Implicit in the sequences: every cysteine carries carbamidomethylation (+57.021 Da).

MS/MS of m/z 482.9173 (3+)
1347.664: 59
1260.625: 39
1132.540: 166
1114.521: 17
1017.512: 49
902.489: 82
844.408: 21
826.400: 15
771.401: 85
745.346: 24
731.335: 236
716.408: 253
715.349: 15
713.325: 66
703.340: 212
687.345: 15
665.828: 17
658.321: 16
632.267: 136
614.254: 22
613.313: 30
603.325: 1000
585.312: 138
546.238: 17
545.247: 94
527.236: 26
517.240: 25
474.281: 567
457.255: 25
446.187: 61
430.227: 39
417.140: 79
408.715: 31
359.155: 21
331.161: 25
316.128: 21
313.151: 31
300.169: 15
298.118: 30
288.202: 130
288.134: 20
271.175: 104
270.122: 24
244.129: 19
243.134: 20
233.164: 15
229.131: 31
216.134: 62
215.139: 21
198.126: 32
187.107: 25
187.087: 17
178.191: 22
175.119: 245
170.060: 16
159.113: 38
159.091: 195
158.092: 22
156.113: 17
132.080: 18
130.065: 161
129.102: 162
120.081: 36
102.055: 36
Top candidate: VSKDDWLEWLR (near certain)
Chemical formula: C67H99N17O19; Monoisotopic mass: 1445.7303 Da; Precursor mass error: -0.2 ppm; Matched intensity: 80%; Cleavages seen: 10 of 10; Observed mass: 1445.730 Da; Order taken from the database: none
Annotated peaks:
175.12 → y1
288.20 → y2
474.28 → y3
603.33 → y4
716.41 → y5
902.49 → y6
1017.51 → y7
1132.54 → y8
1260.63 → y9
1347.66 → y10
187.11 → b2
430.23 → b4
731.34 → b6
158.09 → y1-NH3
271.18 → y2-NH3
457.26 → y3-NH3
229.13 → y3-NH3(2+)
585.31 → y4-H2O
1114.52 → y8-H2O
665.83 → y10-NH3(2+)
713.33 → b6-H2O
826.40 → b7-H2O
159.11 → a2
703.34 → a6
215.14 → internal-LE-CO
216.13 → internal-SK
243.13 → internal-LE
244.13 → internal-KD
288.13 → internal-EW-CO
298.12 → internal-EW-H2O
300.17 → internal-WL
313.15 → internal-SKD-H2O
316.13 → internal-EW
331.16 → internal-SKD
359.16 → internal-KDD
417.14 → internal-DDW
446.19 → internal-SKDD
102.06 → imm. E
159.09 → imm. W

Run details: Enzyme: trypsin. What were the spectra measured on? Orbitrap Fusion Lumos.